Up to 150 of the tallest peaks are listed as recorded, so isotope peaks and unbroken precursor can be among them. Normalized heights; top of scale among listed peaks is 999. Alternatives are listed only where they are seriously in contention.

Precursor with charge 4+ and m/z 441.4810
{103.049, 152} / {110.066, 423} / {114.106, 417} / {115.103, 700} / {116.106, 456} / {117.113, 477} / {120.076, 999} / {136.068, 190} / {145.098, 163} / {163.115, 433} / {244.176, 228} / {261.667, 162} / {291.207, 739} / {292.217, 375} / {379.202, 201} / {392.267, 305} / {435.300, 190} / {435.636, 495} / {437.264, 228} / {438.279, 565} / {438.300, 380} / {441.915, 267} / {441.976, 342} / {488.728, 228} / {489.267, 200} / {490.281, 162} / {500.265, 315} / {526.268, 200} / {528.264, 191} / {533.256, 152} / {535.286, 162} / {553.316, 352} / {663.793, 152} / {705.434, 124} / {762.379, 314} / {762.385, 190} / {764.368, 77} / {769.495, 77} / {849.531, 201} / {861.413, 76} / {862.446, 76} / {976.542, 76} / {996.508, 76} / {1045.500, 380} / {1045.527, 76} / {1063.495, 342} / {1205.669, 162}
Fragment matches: 291.207: y1 +K[iTRAQ4plex] | 438.279: y2 +F | 553.316: y3 +D | 244.176: b1 +[iTRAQ4plex]-V | 528.264: b3 +M[Oxidation]H | 762.379: b5 +AY | 488.728: b7^2 +VD | 1063.495: b8 +S | 535.286: y3-H2O | 1045.500: b8-H2O | 500.265: a3 | 114.106: reporter | 115.103: reporter | 116.106: reporter | 117.113: reporter
Interpretation: [iTRAQ4plex]-VM[Oxidation]HAYVDSFDFK[iTRAQ4plex]
Confidence in the match: 0.90
Elemental formula: C76[13C]6H119N17[15N]2O22S
Calculated mass: 1761.8640 Da
Matched intensity: 44%
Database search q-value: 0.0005
Order taken from the database: M2-H3, A4-Y5, V6-D7

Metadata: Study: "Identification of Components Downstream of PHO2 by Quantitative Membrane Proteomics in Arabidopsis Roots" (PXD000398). The sample under study is from Arabidopsis thaliana. The study searched for proteins downstream of the ubiquitin-conjugating enzyme PHO2 in Arabidopsis roots. It used iTRAQ-labelled quantitative membrane proteomics, comparing wild type and the pho2 mutant under two phosphate growth conditions, with SCX-fractionated replicate sets. Sample details: material: root; fraction: SCX fraction 48. Digestion protease: trypsin. The instrument was TripleTOF 5600.